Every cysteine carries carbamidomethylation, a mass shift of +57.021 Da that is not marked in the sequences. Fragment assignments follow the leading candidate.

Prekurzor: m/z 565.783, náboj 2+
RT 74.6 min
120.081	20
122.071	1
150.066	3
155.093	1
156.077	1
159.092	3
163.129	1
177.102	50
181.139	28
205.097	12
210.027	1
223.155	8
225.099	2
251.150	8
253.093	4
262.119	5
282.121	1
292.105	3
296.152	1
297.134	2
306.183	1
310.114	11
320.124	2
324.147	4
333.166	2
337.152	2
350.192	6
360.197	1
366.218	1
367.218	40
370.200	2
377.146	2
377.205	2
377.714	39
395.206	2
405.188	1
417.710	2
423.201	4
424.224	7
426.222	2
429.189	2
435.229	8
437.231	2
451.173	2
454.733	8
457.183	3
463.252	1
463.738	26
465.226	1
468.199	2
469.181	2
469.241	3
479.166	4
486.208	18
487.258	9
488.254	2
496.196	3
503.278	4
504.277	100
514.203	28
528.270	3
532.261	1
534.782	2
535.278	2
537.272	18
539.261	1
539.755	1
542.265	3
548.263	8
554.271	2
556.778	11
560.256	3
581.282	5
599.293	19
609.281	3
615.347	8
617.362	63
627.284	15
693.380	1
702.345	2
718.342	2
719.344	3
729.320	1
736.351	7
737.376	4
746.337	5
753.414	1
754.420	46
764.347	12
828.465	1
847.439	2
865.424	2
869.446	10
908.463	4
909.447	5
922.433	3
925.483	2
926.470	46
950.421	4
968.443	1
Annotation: {"y1 +R(+6)": 181.139, "y2 +W": 367.218, "y3 +H": 504.277, "y4 +I": 617.362, "y5 +H": 754.420, "y5(2+)": 377.714, "y6 +D": 869.446, "y6(2+)": 435.229, "y7 +G": 926.470, "y7(2+)": 463.738, "y8(2+) +F": 537.272, "b2 +GF": 205.097, "b3 +G": 262.119, "b4 +D": 377.146, "b5 +H": 514.203, "b6 +I": 627.284, "b7 +H": 764.347, "b8 +W": 950.421, "y1-18": 163.129, "y2-17": 350.192, "y6-18(2+)": 426.222, "y7-18": 908.463, "y7-17": 909.447, "y7-18(2+)": 454.733, "y8-18(2+)": 528.270, "b5-18": 496.196, "b6-18": 609.281, "b7-18": 746.337, "a2": 177.102, "a5": 486.208, "a6": 599.293, "a7": 736.351, "a8": 922.433, "prec-18(2+)": 556.778, "internal HI-28": 223.155, "internal DH-28": 225.099, "internal HI": 251.150, "internal DH": 253.093, "internal HW-28": 296.152, "internal GDH": 310.114, "internal FGD": 320.124, "internal HW": 324.147, "internal GDHI": 423.201, "internal IHW": 437.231, "internal FGDH": 457.183, "immonium F": 120.081, "immonium W": 159.092}
Rank 1: GFGDHIHWR(+6)
Conf.: secure
Not ruled out: n/a
Mods: a heavy SILAC label on R9
Share of listed intensity explained: 85%
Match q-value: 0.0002
Taxon: Homo sapiens
Precursor neutral mass: 1129.551 Da
Order taken from the database: none

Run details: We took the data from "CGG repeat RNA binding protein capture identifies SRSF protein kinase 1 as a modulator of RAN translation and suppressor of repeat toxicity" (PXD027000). This one is from Homo sapiens. Triplex SILAC HEK293T, PP7-tagged RNA baits captured with PCP-3xFLAG on M2 FLAG beads; on-bead DTT reduction and trypsin digestion; 50 cm PepMap C18 nano-LC, 180 min gradient; Orbitrap Fusion. The sample: strain: HEK293T; material: cells; extract: FLAG pull-down of PP7-tagged RNA. For digestion, trypsin was used. Instrument: Orbitrap Fusion; fragmentation: HCD.